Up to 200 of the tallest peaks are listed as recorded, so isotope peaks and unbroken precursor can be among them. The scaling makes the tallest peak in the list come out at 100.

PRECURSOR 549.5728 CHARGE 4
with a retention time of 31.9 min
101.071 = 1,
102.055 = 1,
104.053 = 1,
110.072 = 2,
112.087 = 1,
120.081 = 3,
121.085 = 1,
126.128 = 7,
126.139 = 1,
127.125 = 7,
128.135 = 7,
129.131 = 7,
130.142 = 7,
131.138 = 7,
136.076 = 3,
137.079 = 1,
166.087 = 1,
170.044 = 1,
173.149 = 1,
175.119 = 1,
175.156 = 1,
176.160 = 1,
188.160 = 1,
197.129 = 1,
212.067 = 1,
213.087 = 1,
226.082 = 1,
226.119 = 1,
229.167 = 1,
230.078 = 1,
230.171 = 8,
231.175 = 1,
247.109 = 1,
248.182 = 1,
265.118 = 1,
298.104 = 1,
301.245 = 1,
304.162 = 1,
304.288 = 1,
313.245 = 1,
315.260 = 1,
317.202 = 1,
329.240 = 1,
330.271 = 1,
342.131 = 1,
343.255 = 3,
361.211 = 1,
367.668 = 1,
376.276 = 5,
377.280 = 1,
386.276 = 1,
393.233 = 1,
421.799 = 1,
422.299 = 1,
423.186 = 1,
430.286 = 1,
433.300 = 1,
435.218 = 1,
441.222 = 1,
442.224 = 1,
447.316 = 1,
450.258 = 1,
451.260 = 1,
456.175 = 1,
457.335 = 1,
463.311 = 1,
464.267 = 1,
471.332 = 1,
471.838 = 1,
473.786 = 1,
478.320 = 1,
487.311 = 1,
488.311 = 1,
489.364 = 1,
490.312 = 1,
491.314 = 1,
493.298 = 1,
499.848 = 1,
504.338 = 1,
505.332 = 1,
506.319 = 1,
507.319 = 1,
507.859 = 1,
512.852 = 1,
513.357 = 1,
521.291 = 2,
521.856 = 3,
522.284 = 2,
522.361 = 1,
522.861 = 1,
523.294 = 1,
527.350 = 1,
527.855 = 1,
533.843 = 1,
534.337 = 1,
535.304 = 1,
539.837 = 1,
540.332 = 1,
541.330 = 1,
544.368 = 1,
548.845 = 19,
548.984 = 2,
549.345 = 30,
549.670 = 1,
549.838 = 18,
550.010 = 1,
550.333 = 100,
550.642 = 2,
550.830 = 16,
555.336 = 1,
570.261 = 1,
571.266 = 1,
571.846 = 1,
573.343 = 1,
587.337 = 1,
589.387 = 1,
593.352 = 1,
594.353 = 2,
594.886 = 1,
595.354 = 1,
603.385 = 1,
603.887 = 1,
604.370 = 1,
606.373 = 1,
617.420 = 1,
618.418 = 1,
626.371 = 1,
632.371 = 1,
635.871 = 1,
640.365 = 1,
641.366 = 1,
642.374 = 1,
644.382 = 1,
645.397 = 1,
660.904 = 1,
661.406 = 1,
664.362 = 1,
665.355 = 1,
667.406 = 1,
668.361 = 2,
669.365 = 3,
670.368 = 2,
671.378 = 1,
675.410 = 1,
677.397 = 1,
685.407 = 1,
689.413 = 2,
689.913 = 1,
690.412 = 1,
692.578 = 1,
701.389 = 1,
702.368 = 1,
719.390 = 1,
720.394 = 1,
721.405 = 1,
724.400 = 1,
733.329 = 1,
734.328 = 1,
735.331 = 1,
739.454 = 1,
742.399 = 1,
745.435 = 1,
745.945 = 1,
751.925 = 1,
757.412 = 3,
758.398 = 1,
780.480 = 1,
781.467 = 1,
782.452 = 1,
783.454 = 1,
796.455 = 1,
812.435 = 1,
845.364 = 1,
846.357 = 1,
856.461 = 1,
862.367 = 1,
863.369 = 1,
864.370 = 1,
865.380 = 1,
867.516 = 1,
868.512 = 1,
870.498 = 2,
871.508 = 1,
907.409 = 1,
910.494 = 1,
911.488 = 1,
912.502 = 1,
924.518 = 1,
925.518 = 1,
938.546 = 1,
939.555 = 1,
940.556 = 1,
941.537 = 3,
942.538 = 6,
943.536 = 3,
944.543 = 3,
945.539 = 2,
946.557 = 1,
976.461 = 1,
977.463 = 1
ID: (+229.16)-K(+229.16)LAAVTYN(+0.98)GVDNNK(+229.16) (secure, 98%)
PTMs: a TMT 6/10/11-plex tag on the N-terminus, a TMT 6/10/11-plex tag on K1, deamidation on N8 and a TMT 6/10/11-plex tag on K14
Formula: C89[13C]12H166N21[15N]3O29
Theoretical neutral mass: 2194.2566 Da
Bonds covered: 11 of 13
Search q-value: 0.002
Peak annotations: reporter ion 126.128 | reporter ion 127.125 | reporter ion 128.135 | reporter ion 129.131 | reporter ion 130.142 | reporter ion 131.138 | Imm-Y 136.076 | Imm-Y isotope 137.079 | cleaved tag 230.171 | cleaved tag isotope 231.175 | y1+ 376.276 | y1+ isotope 377.280 | b3++ 386.276 | b4++ 421.799 | b4++ isotope 422.299 | b5++ 471.332 | b5++ isotope 471.838 | y2+ 490.312 | y2+ isotope 491.314 | b6-H2O++ 512.852 | b6-H2O++ isotope 513.357 | b6++ 521.856 | b6++ isotope 522.361 | b6++ 2nd isotope 522.861 | y3-NH3+ 587.337 | b7++ 603.385 | b7++ isotope 603.887 | y3+ 604.370 | b8++ 660.904 | b8++ isotope 661.406 | b9++ 689.413 | b9++ isotope 689.913 | b9++ 2nd isotope 690.412 | y4-H2O+ 701.389 | y4-NH3+ 702.368 | y4+ 719.390 | y4+ isotope 720.394 | b11++ 796.455 | b13++ 910.494

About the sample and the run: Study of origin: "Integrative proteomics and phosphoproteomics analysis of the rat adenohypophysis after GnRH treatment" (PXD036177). The sample derives from Rattus norvegicus. Conditions of this sample: material: adenohypophysis; multiplexed conditions: negative control and GnRH (gonadorelin) treated. Proteins were proteolysed with trypsin. MS instrument: Q Exactive HF | fragmentation: HCD.